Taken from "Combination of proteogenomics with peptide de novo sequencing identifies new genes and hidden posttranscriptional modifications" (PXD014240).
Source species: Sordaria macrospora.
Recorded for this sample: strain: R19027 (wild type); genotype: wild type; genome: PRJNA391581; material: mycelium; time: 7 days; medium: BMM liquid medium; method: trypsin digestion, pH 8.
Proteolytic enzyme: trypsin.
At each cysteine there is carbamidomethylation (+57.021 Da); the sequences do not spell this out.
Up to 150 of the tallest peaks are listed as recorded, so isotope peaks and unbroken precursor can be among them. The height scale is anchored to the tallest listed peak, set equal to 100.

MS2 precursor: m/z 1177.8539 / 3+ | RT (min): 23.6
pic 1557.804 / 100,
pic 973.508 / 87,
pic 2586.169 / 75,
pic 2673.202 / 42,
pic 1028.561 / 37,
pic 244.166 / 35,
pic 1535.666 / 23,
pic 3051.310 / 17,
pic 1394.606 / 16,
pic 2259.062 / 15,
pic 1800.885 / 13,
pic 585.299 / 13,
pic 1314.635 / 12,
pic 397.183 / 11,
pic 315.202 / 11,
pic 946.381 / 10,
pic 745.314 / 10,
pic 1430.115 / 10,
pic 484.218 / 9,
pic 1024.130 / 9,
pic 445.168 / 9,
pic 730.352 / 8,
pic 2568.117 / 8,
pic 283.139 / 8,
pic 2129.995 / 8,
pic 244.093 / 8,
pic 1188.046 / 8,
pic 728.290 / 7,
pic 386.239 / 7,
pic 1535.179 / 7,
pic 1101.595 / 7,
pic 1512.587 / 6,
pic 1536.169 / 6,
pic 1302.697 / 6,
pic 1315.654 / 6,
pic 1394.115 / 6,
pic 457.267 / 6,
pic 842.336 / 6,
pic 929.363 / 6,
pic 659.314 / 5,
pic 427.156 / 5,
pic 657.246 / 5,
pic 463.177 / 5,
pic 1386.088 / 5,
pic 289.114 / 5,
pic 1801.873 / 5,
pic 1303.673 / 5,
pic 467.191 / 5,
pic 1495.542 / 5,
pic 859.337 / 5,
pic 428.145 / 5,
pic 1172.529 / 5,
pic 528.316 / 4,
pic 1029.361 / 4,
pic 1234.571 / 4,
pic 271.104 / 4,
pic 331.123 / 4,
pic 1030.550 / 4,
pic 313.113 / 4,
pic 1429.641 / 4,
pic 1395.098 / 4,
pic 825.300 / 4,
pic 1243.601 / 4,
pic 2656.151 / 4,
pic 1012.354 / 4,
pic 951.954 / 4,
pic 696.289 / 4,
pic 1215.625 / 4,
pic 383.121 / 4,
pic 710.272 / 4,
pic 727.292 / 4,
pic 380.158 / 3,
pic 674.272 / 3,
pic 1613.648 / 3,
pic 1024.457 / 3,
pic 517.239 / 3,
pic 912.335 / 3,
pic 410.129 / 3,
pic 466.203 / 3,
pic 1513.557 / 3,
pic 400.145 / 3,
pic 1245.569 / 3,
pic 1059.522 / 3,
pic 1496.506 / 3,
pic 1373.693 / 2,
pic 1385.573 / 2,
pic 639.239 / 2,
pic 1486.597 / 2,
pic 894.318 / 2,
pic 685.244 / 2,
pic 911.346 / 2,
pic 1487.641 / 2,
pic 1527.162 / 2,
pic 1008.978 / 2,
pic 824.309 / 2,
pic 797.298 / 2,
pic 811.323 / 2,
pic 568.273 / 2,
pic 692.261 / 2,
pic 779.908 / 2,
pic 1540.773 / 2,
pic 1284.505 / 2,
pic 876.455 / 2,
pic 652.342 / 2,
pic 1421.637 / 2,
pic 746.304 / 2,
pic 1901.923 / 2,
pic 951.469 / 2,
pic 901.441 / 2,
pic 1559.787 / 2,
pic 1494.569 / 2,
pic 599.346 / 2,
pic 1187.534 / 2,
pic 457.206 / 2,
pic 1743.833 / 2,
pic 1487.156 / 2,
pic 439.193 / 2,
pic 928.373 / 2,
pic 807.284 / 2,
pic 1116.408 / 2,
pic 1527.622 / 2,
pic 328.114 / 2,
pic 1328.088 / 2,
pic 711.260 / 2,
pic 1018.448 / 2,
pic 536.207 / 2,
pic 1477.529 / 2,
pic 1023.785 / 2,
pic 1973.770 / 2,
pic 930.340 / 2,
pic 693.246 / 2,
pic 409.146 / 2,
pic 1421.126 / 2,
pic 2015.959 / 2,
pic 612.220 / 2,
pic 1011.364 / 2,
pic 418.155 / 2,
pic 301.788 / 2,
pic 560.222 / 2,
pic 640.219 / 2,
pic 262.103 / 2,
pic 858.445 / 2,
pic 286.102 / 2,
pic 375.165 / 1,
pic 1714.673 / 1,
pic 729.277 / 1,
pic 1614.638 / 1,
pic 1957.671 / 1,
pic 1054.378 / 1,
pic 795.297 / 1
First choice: SSSSNPNANSPDDENNTGGEPSASNKPGGYAAAAAPK
Confidence: near certain
Elemental formula: C142H219N45O61 | Calculated mass: 3530.5418 Da | Precursor error: -0.5 ppm | Cleavages seen: 28 of 36 | From protein: Mediator of RNA polymerase II transcription subunit 11 (MED11, A0A8S8ZY85) | Residues: 122-158 | Species: Sordaria macrospora | Precursor neutral mass: 3530.540 Da
Identified fragments:
244.093	b3-H2O
244.166	y2
262.103	b3
271.104	int. SSN-H2O
283.139	int. PNA
289.114	int. SSN
315.202	y3
328.114	int. PDD
331.123	b4-H2O
375.165	int. PGGY
386.239	y4
397.183	int. NPNA
445.168	b5-H2O
457.206	int. PSASN
457.267	y5
463.177	b5
517.239	int. PGGYAA
528.316	y6
560.222	b6
585.299	int. PSASNK
599.346	y7
657.246	b7-NH3
674.272	b7
685.244	int. PDDENN
727.292	b8-H2O
728.290	b8-NH3
745.314	b8
842.336	b9-NH3
859.337	b9
876.455	y10
928.373	b10-H2O
929.363	b10-NH3
946.381	b10
951.469	y21(2+)
973.508	y11
1101.595	y12
1187.534	y25(2+)
1215.625	y13
1302.697	y14
1328.088	y28-H2O(2+)
1373.693	y15
1385.573	b29(2+)
1394.115	y29(2+)
1394.606	y29(2+) 13C
1395.098	y29(2+) 13C2
1421.126	y30-NH3(2+)
1421.637	y30-NH3(2+) 13C
1429.641	y30(2+)
1535.179	y32(2+)
1540.773	y17-NH3
1557.804	y17
1743.833	y19
1800.885	y20
1901.923	y21
2015.959	y22
2129.995	y23
2259.062	y24
2568.117	y27-H2O
2586.169	y27
2656.151	y28-NH3
2673.202	y28
3051.310	y32-H2O